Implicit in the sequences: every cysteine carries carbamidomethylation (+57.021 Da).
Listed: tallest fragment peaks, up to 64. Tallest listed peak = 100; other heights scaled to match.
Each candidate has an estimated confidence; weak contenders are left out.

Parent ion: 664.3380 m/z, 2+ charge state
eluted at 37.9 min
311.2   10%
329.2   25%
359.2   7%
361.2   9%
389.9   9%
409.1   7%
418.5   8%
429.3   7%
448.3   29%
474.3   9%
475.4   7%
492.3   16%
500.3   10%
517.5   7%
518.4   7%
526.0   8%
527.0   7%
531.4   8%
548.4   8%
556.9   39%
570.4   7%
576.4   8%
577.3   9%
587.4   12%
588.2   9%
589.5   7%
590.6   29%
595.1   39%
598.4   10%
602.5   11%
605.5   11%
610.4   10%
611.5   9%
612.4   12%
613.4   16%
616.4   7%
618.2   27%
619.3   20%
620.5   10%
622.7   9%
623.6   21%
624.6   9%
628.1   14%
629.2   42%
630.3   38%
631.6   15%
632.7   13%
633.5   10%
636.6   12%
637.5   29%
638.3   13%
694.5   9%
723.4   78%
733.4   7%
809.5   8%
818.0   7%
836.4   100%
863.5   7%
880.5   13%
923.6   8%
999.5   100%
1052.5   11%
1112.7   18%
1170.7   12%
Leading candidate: NTLYLQM[Oxidation]SSVR (confidence 99%)
Precursor mass error: +0.9 ppm
Cleavages seen: 7 of 10
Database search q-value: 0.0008
Residues whose order the peaks leave open: N1-T2, S9-R11
Annotation:
311.2: b3-H2O
329.2: b3
361.2: y3
448.3: y4
474.3: b4-H2O
492.3: b4
500.3: y8(2+)
556.9: y9(2+)
587.4: b5-H2O
605.5: b5
723.4: y6
733.4: b6
836.4: y7
863.5: b7-NH3
880.5: b7
999.5: y8
1112.7: y9

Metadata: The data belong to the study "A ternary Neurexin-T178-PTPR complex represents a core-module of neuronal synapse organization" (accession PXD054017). The study's record names Mus musculus and Rattus norvegicus. Experimental condition: material: brain membrane fraction; treatment: affinity purification with anti-NLGN3; method: Orbitrap Elite, CID top10. The digestion used trypsin. Fragmentation = CID. Low-resolution MS/MS; allow 0.5 m/z on fragment masses.